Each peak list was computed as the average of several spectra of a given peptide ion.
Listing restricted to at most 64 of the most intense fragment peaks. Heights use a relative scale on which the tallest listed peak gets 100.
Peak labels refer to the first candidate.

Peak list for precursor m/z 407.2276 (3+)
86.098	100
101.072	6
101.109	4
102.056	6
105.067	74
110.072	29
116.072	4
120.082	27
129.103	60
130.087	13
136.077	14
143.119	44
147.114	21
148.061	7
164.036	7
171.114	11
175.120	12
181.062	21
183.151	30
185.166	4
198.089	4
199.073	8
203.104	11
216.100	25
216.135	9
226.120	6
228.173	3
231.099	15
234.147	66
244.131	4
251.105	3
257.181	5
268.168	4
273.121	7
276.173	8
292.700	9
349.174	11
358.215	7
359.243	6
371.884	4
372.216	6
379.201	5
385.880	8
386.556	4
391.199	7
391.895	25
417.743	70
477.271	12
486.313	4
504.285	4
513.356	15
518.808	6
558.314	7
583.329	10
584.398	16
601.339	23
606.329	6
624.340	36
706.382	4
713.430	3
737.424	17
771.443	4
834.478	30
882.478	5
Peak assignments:
147.114  y1 +K
234.147  y2 +S
349.174  y3 +D
477.271  y4 +K
624.340  y5 +F
737.424  y6 +L
834.478  y7 +P
417.743  y7²⁺
216.100  b2 +SQ
273.121  b3 +G
129.103  y1-H2O
130.087  y1-NH3
216.135  y2-H2O
606.329  y5-H2O
558.314  y10-NH3²⁺
198.089  b2-H2O
199.073  b2-NH3
143.119  internal-GL-CO
171.114  internal-GL
244.131  internal-KD
268.168  internal-GLP
276.173  internal-FK
358.215  internal-PLF
391.199  internal-FKD
486.313  internal-PLFK
504.285  internal-LFKD
601.339  internal-PLFKD
86.098  immonium L/I
101.072  immonium Q
101.109  immonium K
120.082  immonium F
Candidates: {"SQGLPLFKDSK": "99%"}
Modifications: none; Share of listed intensity explained: 63%; Bond coverage: 9 of 10

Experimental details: The sample material stems from Escherichia coli. Fragmentation was carried out by HCD.